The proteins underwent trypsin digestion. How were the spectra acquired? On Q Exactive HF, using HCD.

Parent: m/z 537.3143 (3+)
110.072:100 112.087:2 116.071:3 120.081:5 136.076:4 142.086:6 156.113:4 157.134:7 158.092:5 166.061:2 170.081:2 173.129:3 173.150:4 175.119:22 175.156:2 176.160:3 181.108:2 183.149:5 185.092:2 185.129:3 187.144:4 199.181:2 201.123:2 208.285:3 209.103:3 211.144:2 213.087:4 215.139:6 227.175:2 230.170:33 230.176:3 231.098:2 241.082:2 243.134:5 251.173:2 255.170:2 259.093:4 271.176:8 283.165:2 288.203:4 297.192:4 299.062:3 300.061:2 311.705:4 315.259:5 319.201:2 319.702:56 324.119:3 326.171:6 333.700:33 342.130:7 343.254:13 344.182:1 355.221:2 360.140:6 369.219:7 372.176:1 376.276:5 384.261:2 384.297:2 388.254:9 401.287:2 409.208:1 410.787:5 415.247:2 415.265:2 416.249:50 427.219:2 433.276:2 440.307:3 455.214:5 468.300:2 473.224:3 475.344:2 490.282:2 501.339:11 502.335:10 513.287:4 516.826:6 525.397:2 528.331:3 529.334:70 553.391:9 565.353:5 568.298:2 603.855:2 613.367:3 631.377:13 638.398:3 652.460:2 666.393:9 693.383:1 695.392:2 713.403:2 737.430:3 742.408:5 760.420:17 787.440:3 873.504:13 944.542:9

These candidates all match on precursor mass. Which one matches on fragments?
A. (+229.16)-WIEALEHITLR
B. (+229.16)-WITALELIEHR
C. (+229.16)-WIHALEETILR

Select C ((+229.16)-WIHALEETILR). The matched b and y ions number 5 for A, 3 for B and 15 for C.

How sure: almost certain
Peak assignments: immonium H (110.072) | immonium R-NH3 (112.087) | int(AL-CO) (157.134) | y1-NH3 (158.092) | y1 (175.119) | int(HA-CO) (181.108) | int(AL) (185.129) | int(TI-CO) (187.144) | int(IL-CO) (199.181) | int(HA) (209.103) | int(ET-H2O) (213.087) | int(TI) (215.139) | int(IL) (227.175) | whole tag (230.170) | int(ET) (231.098) | int(EE-H2O) (241.082) | int(LE) (243.134) | int(EE) (259.093) | y2-NH3 (271.176) | y2 (288.203) | int(ETI-H2O) (326.171) | b3(2+) (333.700) | int(EET-H2O) (342.130) | int(ETI) (344.182) | int(EET) (360.140) | b4(2+) (369.219) | int(LEE) (372.176) | y3-NH3 (384.261) | a1 (388.254) | y3 (401.287) | b1 (416.249) | int(LEET) (473.224) | b6(2+) (490.282) | a2 (501.339) | y4 (502.335) | b2 (529.334) | y5-H2O (613.367) | y5 (631.377) | a3 (638.398) | b3 (666.393) | b4 (737.430) | y6-H2O (742.408) | y6 (760.420) | y7 (873.504) | y8 (944.542)